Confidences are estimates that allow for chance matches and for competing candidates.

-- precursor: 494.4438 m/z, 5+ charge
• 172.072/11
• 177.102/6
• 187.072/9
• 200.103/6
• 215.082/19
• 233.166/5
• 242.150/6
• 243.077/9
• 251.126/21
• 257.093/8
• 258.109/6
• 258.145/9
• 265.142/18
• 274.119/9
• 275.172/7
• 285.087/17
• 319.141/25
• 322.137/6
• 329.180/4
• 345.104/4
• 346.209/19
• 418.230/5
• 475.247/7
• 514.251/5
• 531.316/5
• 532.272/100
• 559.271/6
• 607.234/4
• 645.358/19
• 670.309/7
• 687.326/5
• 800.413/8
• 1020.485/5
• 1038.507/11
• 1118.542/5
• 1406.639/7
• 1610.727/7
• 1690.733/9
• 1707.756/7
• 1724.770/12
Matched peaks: no assignments
Peptide candidates: unassigned

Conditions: Taxon: Saccharomyces cerevisiae. Conditions of this sample: material: cell lysate; extract: GFP-Trap immunoprecipitate. Digest: trypsin. The data come from Q Exactive HF. Note that fragments of known charge are reported as if singly charged.